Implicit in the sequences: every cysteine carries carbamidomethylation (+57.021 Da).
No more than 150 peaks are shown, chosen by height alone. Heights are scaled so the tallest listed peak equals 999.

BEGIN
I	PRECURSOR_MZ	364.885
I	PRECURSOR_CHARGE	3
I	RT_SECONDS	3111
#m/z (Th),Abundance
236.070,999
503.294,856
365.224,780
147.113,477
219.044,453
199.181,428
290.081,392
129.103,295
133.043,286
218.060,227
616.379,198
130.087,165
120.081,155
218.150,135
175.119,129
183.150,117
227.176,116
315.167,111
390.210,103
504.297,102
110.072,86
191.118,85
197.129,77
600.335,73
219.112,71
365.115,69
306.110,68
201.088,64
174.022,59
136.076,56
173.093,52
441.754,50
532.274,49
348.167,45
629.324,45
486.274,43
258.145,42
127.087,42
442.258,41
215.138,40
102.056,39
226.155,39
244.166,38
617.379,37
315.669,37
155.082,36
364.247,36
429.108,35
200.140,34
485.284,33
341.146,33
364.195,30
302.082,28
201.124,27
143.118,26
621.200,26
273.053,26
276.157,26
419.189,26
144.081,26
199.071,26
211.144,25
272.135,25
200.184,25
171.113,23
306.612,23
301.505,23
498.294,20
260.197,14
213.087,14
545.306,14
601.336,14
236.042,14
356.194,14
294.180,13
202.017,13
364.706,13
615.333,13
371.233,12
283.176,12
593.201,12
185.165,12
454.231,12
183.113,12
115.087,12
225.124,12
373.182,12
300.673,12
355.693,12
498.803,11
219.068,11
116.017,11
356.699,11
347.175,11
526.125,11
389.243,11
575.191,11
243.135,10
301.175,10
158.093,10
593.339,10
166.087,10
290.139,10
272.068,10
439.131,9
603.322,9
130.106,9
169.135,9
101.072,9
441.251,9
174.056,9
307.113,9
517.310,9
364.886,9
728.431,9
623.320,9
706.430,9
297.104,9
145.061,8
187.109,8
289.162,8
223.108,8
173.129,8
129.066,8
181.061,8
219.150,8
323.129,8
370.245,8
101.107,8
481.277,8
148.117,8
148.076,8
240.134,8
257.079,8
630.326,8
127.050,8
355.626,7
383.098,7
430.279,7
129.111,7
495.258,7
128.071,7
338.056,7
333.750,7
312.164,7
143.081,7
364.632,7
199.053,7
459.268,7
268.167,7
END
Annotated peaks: 147.113 is y1 +K, 260.197 is y2 +L, 600.335 is y5 +PDQ, 300.673 is y5(2+), 728.431 is y6 +K, 441.754 is y8(2+) +GP, 498.294 is y9(2+) +I, 211.144 is b2 +PI, 268.167 is b3 +G, 129.103 is y1-H2O, 130.087 is y1-NH3, 370.245 is y3-H2O, 371.233 is y3-NH3, 243.135 is y4-H2O(2+), 183.150 is a2, 364.886 is parent(3+), 101.072 is imm(Q), 101.107 is imm(K), 130.106 is y1-H2O iso1, 148.117 is y1 iso1, 442.258 is y8(2+) iso1, 601.336 is y5 iso1
Best candidate: PIGPKPDQLK
Conf.: about even, 45%
Alternatives: none close
Neutral mass: 1091.633 Da

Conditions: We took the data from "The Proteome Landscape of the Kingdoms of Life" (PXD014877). Automated in-StageTip (PreOmics iST) lysis, reduction and alkylation at 95 °C, trypsin/LysC digestion; eukaryotic peptides fractionated into 8 high-pH reversed-phase fractions; nanoLC on uPAC micropillar columns, label-free DDA on Q Exactive HF-X. Sample conditions: organism: Gallus gallus; fraction: high-pH fraction 7. The digesting enzyme was trypsin. Peptide fragmentation: HCD.